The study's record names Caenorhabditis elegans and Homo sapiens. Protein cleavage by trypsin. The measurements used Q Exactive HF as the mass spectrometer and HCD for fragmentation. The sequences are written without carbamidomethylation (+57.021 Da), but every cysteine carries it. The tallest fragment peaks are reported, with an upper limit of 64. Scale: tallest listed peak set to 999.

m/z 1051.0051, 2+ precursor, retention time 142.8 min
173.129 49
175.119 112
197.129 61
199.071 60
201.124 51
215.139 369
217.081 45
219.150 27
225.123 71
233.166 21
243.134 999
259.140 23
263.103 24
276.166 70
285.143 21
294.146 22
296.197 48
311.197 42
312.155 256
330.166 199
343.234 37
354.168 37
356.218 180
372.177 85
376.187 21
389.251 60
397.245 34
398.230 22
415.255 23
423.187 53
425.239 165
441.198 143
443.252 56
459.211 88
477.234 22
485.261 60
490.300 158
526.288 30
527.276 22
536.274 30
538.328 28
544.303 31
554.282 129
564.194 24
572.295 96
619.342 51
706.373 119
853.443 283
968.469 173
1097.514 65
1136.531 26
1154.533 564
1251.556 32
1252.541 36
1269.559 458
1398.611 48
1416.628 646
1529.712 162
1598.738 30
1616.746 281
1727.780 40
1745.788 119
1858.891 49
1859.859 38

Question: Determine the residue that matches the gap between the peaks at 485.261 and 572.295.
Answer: Gap: 87.034 | Match: serine (S) | Residue mass: 87.032

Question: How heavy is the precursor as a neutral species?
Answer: 2099.996 Da, found by subtracting 1.00728 from the m/z and multiplying the difference by 2.

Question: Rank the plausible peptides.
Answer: IEIESLFDGEDFSETLTR (99%)

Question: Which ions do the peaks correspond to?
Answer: 173.129 -> internal-SL-CO, 175.119 -> y1, 199.071 -> internal-ES-H2O, 201.124 -> internal-SL, 215.139 -> a2, 217.081 -> internal-ES, 225.123 -> b2-H2O, 243.134 -> b2, 259.140 -> y2-NH3, 263.103 -> internal-FD, 276.166 -> y2, 312.155 -> internal-IES-H2O, 330.166 -> internal-IES, 354.168 -> internal-EIE-H2O, 356.218 -> b3, 372.177 -> internal-EIE, 376.187 -> internal-LFD, 389.251 -> y3, 443.252 -> internal-IESL, 459.211 -> internal-EIES, 477.234 -> internal-ESLF, 485.261 -> b4, 490.300 -> y4, 554.282 -> b5-H2O, 572.295 -> b5, 619.342 -> y5, 706.373 -> y6, 853.443 -> y7, 968.469 -> y8, 1097.514 -> y9, 1136.531 -> y10-H2O, 1154.533 -> y10, 1251.556 -> y11-H2O, 1252.541 -> y11-NH3, 1269.559 -> y11, 1398.611 -> y12-H2O, 1416.628 -> y12, 1529.712 -> y13, 1598.738 -> y14-H2O, 1616.746 -> y14, 1727.780 -> y15-H2O, 1745.788 -> y15

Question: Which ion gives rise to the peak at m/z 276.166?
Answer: The identity of the m/z 276.166 peak is y2: the last 2 residues (TR), charge 1+.

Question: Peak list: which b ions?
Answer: b2, b3, b4 and b5.

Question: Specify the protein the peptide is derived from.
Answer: Endoplasmic reticulum chaperone BiP homolog (hsp-4, P20163, Caenorhabditis elegans), residues 309 to 326.

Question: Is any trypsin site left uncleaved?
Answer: Missed sites: 0.